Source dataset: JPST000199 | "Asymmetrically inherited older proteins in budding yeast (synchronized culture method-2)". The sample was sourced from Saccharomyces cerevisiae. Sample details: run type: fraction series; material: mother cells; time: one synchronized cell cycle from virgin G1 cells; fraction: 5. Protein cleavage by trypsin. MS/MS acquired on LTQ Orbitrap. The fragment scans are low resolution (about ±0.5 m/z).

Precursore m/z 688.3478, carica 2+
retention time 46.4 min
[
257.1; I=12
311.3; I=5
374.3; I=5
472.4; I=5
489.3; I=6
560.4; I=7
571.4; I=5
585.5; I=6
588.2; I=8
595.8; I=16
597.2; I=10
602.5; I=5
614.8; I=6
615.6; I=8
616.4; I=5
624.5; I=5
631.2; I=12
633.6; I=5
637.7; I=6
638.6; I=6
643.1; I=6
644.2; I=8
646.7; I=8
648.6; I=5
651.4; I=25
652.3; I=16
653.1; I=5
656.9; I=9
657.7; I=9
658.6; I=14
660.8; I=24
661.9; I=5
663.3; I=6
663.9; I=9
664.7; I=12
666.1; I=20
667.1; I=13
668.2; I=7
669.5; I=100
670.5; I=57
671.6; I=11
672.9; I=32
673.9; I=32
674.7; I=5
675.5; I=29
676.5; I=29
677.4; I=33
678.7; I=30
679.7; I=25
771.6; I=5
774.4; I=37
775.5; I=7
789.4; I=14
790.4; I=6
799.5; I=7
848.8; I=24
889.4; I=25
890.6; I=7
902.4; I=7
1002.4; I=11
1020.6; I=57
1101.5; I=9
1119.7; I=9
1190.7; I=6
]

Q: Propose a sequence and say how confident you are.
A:
* ANAVMDGEVDVKK (99%)

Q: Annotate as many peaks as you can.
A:
ion	m/z
y9	1020.6
y7	774.4
y8	889.4
y11^2	595.8
b3	257.1
b10	1002.4
y10	1119.7
b11	1101.5
y5	588.2
y7 M+1	775.5
y10^2	560.4
y8 M+1	890.6
y4	489.3
y11	1190.7
y12^2	653.1
y5-NH3	571.4
y3	374.3

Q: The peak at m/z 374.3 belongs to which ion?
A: m/z 374.3, ion y3, the last 3 residues (VKK), charge 1+.

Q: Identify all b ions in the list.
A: b3, b10 and b11.